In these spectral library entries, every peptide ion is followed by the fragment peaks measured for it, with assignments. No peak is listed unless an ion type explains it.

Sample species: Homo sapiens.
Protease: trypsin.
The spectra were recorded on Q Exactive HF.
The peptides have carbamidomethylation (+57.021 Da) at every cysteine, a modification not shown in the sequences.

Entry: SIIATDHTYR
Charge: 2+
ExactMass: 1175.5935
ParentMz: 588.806
m/e  int  assignment
110.071  11  imm. H
136.076  8  imm. Y
173.129  100  a2
175.119  8  y1
201.124  42  b2
225.099  2  DH-CO internal
253.093  3  DH internal
296.198  1  b3-H2O
314.208  11  b3
338.182  4  y2
346.162  4  y5++
354.142  2  TDH internal
385.244  1  b4
387.679  3  y6-H2O++
396.684  9  y6++
423.199  3  y7-H2O++
432.204  17  y7++
439.228  5  y3
479.742  4  y8-H2O++
488.746  13  y8++
558.278  2  y4-H2O
559.261  3  y4-NH3
576.289  44  y4
691.316  15  y5
774.359  3  y6-H2O
792.363  36  y6
845.388  6  y7-H2O
863.399  65  y7
958.472  5  y8-H2O
976.485  47  y8
$$$$
Conf.: 99%

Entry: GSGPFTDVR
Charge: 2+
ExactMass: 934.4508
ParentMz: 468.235
m/e  int  assignment
117.066  3  a2
120.081  9  imm. F
127.051  4  b2-H2O
145.061  2  b2
175.119  8  y1
184.072  4  b3-H2O
237.124  100  y4-NH3++
274.188  33  y2
358.690  3  y6-H2O++
359.185  2  y6-NH3++
367.696  5  y6++
389.214  3  y3
461.204  2  PFTD internal
490.264  14  y4
619.327  3  y5-H2O
620.309  2  y5-NH3
637.332  20  y5
734.383  7  y6
791.407  4  y7
$$$$
Conf.: 99%